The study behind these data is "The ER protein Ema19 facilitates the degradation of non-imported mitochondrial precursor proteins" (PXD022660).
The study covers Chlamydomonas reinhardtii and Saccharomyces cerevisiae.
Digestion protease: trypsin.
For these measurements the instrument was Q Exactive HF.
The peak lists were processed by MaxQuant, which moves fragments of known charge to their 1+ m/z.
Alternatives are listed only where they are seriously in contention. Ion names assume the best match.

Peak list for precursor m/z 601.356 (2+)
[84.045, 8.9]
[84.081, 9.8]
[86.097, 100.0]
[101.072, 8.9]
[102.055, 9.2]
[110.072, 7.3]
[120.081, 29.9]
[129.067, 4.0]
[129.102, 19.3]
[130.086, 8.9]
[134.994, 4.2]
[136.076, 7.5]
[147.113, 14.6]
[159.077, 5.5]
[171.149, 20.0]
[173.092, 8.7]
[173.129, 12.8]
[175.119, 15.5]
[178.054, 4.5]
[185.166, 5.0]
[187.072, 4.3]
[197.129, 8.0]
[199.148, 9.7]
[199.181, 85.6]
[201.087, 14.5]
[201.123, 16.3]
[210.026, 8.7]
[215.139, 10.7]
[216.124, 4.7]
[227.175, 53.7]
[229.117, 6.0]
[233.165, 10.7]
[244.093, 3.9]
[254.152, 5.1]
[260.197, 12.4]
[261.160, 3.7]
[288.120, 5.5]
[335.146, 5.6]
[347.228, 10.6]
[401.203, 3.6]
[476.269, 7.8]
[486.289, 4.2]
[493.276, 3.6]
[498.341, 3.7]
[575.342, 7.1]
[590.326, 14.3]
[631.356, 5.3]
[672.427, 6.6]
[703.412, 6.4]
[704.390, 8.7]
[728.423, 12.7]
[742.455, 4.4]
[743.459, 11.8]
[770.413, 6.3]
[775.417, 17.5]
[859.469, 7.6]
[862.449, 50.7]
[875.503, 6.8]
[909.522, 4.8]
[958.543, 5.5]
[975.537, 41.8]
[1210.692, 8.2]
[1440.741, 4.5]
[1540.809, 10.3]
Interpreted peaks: y1 +K at 147.113, y2 +L at 260.197, y3 +S at 347.228, y4 +E at 476.269, y5 +V at 575.342, y6 +E at 704.390, y7 +A at 775.417, y8 +S at 862.449, y9 +L at 975.537, b2 +LL at 227.175, y1-H2O at 129.102, y1-NH3 at 130.086, a2 at 199.181, int. SA at 159.077, int. AE-CO at 173.092, int. LS-CO at 173.129, int. AE at 201.087, int. LS at 201.123, int. EV at 229.117, int. SAE at 288.120, int. LSAE at 401.203, immonium E-H2O at 84.045, immonium K-NH3 at 84.081, immonium L/I at 86.097, immonium E at 102.055
Peptide: LLLSAEVESLK, probability 0.99
Mods: none
Molecular formula: C54H96N12O18
Calculated mass: 1200.6966 Da
Backbone bonds with an ion: 9 of 10
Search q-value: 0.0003
Protein: Essential for maintenance of the cell wall protein 1 (EMW1, P42842)
Residues: 9-19
Species: Saccharomyces cerevisiae